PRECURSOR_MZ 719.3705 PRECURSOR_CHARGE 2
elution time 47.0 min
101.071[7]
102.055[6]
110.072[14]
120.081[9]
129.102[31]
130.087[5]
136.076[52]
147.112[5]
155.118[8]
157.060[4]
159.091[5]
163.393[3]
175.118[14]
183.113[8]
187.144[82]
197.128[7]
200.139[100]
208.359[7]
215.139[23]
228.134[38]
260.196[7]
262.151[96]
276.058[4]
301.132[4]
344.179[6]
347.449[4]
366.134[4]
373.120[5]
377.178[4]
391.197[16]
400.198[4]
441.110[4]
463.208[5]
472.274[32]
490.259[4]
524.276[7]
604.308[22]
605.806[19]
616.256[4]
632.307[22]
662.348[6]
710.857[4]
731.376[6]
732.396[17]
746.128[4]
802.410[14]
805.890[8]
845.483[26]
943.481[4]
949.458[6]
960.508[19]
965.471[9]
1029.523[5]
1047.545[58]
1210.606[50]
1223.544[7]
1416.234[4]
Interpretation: NLYSDLKNLDSR 99%
Elemental formula: C61H100N18O22; Theoretical neutral mass: 1436.7260 Da; Intensity explained: 62%; Bond coverage: 11 of 11; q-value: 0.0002; Organism: Homo sapiens; Measured neutral mass: 1436.726 Da
Peak annotations:
101.071[7] ?
102.055[6] ?
110.072[14] ?
120.081[9] ?
129.102[31] ?
130.087[5] ?
136.076[52] imm Y
147.112[5] ?
155.118[8] ?
157.060[4] ?
159.091[5] ?
163.393[3] ?
175.118[14] y1
183.113[8] ?
187.144[82] ?
197.128[7] ?
200.139[100] a2
208.359[7] ?
215.139[23] ?
228.134[38] b2
260.196[7] ?
262.151[96] y2
276.058[4] ?
301.132[4] ?
344.179[6] ?
347.449[4] ?
366.134[4] ?
373.120[5] ?
377.178[4] y3
391.197[16] b3
400.198[4] ?
441.110[4] ?
463.208[5] ?
472.274[32] ?
490.259[4] y4
524.276[7] y9^2
604.308[22] y5
605.806[19] y10^2
616.256[4] ?
632.307[22] b11^2
662.348[6] y11^2
710.857[4] prec-17^2
731.376[6] ?
732.396[17] y6
746.128[4] ?
802.410[14] ?
805.890[8] ?
845.483[26] y7
943.481[4] y8-17
949.458[6] ?
960.508[19] y8
965.471[9] ?
1029.523[5] y9-18
1047.545[58] y9
1210.606[50] y10
1223.544[7] ?
1416.234[4] ?

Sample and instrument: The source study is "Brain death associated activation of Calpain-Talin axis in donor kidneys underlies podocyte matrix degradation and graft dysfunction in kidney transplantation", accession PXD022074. The sample material stems from Homo sapiens. Sample details: run type: fraction series; material: kidney cortex biopsy, pooled; fraction: gel slice 12. The digesting enzyme was trypsin. The instrument in this experiment was Q Exactive HF.